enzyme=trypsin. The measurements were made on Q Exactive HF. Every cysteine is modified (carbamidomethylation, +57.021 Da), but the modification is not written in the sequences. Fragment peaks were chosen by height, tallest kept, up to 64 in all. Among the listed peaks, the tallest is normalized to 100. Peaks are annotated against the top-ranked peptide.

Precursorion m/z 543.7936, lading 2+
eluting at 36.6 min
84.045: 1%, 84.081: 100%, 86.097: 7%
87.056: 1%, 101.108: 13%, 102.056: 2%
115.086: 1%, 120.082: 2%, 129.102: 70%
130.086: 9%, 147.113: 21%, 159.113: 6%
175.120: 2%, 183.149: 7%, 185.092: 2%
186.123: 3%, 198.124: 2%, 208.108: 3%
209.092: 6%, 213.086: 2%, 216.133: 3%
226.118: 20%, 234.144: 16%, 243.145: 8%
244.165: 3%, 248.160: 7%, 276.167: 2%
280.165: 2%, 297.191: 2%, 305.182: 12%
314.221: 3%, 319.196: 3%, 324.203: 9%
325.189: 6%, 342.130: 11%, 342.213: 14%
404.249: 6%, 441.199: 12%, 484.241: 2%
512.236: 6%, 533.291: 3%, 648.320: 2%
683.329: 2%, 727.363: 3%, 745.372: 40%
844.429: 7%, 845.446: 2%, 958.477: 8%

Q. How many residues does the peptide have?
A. Number of residues: 10.

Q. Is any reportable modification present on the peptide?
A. No modifications to list.

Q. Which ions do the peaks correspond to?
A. E-H2O immonium 84.045 | K-NH3 immonium 84.081 | N immonium 87.056 | a1+ 101.108 | E immonium 102.056 | y1-H2O+ 129.102 | y1-NH3+ 130.086 | y1+ 147.113 | int(PD-CO) 185.092 | int(PD) 213.086 | y2-H2O+ 216.133 | b2-NH3+ 226.118 | y2+ 234.144 | b2+ 243.145 | y3+ 305.182 | a3+ 314.221 | b3-H2O+ 324.203 | b3-NH3+ 325.189 | int(PDE) 342.130 | b3+ 342.213 | y4+ 404.249 | int(VPDE) 441.199 | int(PDEVA) 512.236 | y5+ 533.291 | y6+ 648.320 | b6+ 683.329 | y7-H2O+ 727.363 | y7+ 745.372 | y8+ 844.429 | y9+ 958.477

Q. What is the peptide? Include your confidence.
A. KNVPDEVASK - confident